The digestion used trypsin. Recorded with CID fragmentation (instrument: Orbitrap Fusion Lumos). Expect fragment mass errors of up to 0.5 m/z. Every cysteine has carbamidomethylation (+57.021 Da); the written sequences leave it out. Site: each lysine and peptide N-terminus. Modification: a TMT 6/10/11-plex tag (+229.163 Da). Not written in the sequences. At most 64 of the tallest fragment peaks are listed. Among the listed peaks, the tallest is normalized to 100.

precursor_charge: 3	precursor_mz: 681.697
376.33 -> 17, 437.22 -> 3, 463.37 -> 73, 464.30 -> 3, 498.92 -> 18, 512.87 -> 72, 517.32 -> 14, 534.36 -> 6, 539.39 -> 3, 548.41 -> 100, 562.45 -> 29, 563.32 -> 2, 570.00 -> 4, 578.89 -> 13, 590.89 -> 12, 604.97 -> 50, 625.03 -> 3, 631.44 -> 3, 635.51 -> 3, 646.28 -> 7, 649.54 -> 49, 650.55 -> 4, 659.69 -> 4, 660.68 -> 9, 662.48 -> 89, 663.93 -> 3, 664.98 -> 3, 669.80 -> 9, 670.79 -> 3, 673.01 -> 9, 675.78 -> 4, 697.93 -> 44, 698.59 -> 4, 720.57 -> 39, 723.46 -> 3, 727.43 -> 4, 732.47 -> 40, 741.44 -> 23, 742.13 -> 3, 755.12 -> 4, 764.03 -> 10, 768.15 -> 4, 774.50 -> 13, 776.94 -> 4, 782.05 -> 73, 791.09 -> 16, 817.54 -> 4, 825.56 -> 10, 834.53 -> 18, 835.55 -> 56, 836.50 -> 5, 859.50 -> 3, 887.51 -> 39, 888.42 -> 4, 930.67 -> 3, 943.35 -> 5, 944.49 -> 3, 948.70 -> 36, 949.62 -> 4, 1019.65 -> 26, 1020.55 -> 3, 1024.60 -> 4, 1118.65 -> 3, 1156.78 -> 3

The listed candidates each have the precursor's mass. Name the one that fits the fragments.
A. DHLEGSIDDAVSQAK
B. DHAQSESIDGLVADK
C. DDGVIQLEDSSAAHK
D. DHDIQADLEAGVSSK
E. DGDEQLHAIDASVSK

Answer: E

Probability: 99%
Peak assignments:
* 376.33 = y1
* 463.37 = y2
* 464.30 = y2 M+1
* 512.87 = b7^2
* 517.32 = b3
* 548.41 = b8^2
* 562.45 = y3
* 563.32 = y3 M+1
* 578.89 = y9^2
* 604.97 = b9^2
* 631.44 = y4-H2O
* 635.51 = y10^2
* 646.28 = b4
* 649.54 = y4
* 650.55 = y4 M+1
* 662.48 = b10^2
* 697.93 = b11^2
* 720.57 = y5
* 732.47 = b12-H2O^2
* 741.44 = b12^2
* 764.03 = y12^2
* 774.50 = b5
* 782.05 = b13-H2O^2
* 791.09 = b13^2
* 817.54 = y6-H2O
* 825.56 = b14-H2O^2
* 834.53 = b14^2
* 835.55 = y6
* 836.50 = y6 M+1
* 859.50 = a6
* 887.51 = b6
* 888.42 = b6 M+1
* 948.70 = y7
* 949.62 = y7 M+1
* 1019.65 = y8
* 1020.55 = y8 M+1
* 1024.60 = b7
* 1156.78 = y9